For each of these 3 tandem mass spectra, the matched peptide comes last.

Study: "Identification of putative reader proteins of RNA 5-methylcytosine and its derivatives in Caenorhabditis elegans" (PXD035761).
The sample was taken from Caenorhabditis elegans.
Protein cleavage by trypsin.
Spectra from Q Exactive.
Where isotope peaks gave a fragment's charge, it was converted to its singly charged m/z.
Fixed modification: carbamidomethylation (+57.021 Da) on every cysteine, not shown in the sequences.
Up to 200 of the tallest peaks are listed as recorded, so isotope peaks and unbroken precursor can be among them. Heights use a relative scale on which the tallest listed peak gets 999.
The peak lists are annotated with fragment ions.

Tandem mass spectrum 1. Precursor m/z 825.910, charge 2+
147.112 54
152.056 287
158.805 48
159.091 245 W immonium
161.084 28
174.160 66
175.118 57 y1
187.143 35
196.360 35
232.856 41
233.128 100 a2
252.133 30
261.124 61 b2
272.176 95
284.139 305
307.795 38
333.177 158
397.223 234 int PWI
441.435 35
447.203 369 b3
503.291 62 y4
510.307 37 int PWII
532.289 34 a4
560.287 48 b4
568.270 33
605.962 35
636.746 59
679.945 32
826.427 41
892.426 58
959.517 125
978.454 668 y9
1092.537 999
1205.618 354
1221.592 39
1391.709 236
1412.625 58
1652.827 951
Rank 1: YPWIISASDDQTVR
Certainty: 0.90
Modifications: none
Calculated mass: 1649.8049 Da
Residues the ladder does not order: Y1-P2, S6-D10, Q11-V13

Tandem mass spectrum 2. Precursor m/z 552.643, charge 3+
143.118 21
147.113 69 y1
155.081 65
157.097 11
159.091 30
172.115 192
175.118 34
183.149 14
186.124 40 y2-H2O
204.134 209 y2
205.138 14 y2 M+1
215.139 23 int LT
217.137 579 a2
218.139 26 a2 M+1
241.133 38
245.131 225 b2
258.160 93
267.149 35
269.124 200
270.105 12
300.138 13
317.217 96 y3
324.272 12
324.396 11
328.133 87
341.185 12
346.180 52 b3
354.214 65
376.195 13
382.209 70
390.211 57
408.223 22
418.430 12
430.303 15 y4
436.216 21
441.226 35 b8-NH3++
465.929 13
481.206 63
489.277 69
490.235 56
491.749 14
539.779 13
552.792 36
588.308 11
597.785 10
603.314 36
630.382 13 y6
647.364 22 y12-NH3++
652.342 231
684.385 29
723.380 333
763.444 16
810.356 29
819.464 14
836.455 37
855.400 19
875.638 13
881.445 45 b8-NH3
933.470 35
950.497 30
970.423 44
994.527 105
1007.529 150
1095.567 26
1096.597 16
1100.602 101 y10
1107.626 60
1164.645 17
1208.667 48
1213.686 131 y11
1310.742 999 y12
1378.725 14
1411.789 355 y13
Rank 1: MLTPLGREQAELLGK
Certainty: 0.99
Modifications: none
Calculated mass: 1654.9076 Da
Residues the ladder does not order: M1-L2, G6-Q9, A10-E11

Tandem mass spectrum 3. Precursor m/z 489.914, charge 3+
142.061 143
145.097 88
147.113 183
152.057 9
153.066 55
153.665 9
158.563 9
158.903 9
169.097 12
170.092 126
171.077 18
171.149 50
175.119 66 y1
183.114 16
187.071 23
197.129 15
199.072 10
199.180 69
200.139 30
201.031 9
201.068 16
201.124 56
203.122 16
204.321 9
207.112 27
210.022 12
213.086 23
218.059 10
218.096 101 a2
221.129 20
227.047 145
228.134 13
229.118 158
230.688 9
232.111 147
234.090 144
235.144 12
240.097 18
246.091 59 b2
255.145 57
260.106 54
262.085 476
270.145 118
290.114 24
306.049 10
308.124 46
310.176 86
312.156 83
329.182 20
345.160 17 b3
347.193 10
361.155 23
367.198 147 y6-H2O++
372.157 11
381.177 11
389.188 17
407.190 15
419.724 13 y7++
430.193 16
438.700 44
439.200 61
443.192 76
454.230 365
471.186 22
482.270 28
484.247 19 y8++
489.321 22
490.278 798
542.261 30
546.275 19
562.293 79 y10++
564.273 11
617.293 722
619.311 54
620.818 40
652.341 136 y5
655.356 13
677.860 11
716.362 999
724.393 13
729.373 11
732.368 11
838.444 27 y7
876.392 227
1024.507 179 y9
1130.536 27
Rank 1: NMVVGESVYGEKR
Certainty: 0.90
Modifications: none
Calculated mass: 1466.7188 Da
Residues the ladder does not order: N1-M2, S7-V8, Y9-K12